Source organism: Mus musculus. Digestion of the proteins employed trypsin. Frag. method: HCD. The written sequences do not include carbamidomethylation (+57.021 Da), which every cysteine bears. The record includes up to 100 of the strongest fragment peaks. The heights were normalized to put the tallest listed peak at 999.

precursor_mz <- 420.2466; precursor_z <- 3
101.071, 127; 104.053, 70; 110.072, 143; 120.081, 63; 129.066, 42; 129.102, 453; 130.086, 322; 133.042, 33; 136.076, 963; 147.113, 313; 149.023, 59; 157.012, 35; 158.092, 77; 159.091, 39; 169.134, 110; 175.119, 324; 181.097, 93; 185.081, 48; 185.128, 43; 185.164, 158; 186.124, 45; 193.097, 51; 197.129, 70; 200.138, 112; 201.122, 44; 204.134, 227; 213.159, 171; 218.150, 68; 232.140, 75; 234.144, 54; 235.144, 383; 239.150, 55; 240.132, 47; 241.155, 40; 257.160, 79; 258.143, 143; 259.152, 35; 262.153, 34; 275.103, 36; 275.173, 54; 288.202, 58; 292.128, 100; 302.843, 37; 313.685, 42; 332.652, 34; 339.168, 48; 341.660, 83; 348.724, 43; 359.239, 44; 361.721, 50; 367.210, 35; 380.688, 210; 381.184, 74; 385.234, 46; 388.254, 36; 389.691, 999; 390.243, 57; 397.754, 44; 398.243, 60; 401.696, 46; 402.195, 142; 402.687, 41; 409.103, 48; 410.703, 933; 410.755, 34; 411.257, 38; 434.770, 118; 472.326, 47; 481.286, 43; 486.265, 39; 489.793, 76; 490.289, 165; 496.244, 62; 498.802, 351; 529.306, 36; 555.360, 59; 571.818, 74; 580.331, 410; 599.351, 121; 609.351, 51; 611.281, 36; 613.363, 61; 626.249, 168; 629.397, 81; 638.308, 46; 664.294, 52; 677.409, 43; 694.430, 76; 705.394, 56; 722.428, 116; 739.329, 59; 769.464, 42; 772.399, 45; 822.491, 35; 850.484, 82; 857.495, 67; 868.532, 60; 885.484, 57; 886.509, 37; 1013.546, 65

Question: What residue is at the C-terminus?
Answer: It is lysine (K).

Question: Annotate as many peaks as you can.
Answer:
147.11 y1 +K
275.17 y2 +Q
388.25 y3 +L
613.36 y5 +PQ
769.46 y6 +R
385.23 y6++
868.53 y7 +V
434.77 y7++
498.80 y8++ +Q
580.33 y9++ +Y
129.10 y1-H2O
130.09 y1-NH3
257.16 y2-H2O
258.14 y2-NH3
490.29 y8-NH3++
571.82 y9-NH3++
235.14 a2
481.29 QVRP internal
101.07 imm Q
136.08 imm Y

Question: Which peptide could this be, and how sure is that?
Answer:
#1 VYQVRPQLQK (confidence 0.99)

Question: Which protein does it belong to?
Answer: E3 ubiquitin/ISG15 ligase TRIM25 (Trim25, Q61510), residues 56 to 65.

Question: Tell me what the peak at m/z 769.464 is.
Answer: You are looking at y6 at m/z 769.464, which corresponds to the last 6 residues (RPQLQK), charge 1+.